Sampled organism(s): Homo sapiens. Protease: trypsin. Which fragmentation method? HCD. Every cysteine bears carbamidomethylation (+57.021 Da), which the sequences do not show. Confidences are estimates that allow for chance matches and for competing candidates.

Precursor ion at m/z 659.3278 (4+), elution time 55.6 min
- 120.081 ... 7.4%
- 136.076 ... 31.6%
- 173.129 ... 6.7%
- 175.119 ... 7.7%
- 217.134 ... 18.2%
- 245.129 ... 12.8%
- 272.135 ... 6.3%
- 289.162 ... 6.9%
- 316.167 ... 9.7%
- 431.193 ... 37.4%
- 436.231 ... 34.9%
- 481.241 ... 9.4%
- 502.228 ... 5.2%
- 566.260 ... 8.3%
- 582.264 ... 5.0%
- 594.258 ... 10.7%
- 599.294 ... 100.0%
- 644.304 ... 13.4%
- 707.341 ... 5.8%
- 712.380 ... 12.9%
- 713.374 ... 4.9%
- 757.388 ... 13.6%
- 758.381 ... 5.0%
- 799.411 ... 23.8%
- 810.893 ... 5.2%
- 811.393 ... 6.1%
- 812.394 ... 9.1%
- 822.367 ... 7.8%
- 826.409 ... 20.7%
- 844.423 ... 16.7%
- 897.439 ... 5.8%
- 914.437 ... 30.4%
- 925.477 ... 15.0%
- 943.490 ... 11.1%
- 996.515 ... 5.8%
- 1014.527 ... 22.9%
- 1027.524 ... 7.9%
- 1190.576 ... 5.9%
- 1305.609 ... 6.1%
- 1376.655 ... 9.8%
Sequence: LTHEYLSVAPFADYLDSIYFNR
Confidence in the match: high, 99%
Modifications: none | Monoisotopic mass: 2633.2802 Da | Error: +0.7 ppm | Cleavages seen: 17 of 21 | Protein: G protein-coupled receptor kinase 6 (GRK6, P43250) | Residues: 148-169 | Order taken from the database: L1-E4, P10-F11
Ion assignments: [(175.119, "y1"), (289.162, "y2"), (436.231, "y3"), (599.294, "y4"), (712.380, "y5"), (799.411, "y6"), (914.437, "y7"), (1027.524, "y8"), (1190.576, "y9"), (1305.609, "y10"), (1376.655, "y11"), (810.893, "y13^2+"), (481.241, "b4"), (644.304, "b5"), (757.388, "b6"), (844.423, "b7"), (943.490, "b8"), (1014.527, "b9"), (272.135, "y2-NH3"), (582.264, "y4-NH3"), (826.409, "b7-H2O"), (925.477, "b8-H2O"), (996.515, "b9-H2O"), (217.134, "internal-PF-CO"), (245.129, "internal-PF"), (316.167, "internal-APF"), (431.193, "internal-PFAD"), (594.258, "internal-PFADY"), (707.341, "internal-PFADYL"), (120.081, "immonium F"), (136.076, "immonium Y"), (811.393, "y13^2+ isotope")]